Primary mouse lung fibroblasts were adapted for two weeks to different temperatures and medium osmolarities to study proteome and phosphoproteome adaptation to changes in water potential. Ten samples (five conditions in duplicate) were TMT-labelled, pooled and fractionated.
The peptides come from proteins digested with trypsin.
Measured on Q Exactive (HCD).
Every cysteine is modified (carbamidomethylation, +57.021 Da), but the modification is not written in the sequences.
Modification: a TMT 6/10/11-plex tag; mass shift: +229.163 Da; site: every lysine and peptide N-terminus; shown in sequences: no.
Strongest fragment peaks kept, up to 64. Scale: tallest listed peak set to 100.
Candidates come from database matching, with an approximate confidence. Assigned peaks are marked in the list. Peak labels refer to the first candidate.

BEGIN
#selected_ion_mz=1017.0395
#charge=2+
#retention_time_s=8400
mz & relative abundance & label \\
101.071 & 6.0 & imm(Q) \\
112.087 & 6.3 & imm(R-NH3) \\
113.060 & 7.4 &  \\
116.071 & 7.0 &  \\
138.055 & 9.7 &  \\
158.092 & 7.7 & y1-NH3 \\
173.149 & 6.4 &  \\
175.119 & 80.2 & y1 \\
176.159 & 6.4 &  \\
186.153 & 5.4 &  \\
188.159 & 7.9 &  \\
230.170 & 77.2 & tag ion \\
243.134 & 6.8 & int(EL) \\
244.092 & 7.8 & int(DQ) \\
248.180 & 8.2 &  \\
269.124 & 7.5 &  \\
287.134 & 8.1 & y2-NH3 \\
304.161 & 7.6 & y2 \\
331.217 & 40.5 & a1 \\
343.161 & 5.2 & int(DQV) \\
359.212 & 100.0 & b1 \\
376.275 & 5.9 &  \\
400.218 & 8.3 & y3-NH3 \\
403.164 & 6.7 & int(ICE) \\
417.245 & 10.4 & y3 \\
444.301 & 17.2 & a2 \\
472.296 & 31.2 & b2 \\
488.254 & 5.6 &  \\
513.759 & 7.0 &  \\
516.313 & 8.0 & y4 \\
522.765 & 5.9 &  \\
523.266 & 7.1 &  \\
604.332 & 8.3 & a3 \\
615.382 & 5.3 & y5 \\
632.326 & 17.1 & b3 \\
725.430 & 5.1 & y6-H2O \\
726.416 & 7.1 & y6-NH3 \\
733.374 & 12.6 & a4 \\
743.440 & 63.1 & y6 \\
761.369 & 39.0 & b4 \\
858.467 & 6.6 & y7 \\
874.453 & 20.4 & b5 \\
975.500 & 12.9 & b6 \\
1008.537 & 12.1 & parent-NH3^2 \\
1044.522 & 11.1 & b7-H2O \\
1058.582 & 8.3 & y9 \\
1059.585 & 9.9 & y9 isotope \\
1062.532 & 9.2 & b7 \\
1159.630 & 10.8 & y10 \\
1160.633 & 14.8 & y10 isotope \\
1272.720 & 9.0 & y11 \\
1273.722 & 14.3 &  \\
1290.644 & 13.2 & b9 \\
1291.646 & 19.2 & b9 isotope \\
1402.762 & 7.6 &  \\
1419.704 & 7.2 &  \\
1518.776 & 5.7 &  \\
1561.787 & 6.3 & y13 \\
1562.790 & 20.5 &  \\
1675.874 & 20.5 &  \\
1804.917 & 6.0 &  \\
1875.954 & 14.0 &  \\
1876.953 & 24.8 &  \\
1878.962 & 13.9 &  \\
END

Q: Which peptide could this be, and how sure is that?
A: EICELTSIDQVVLER [very strong, 99%]

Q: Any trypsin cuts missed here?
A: None present.

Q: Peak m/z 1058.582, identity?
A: Peak at m/z 1058.582, assigned y9: the last 9 residues (SIDQVVLER), charge 1+.

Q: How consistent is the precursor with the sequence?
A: From the calculated m/z, 1017.0429, an error of -3.4 ppm follows.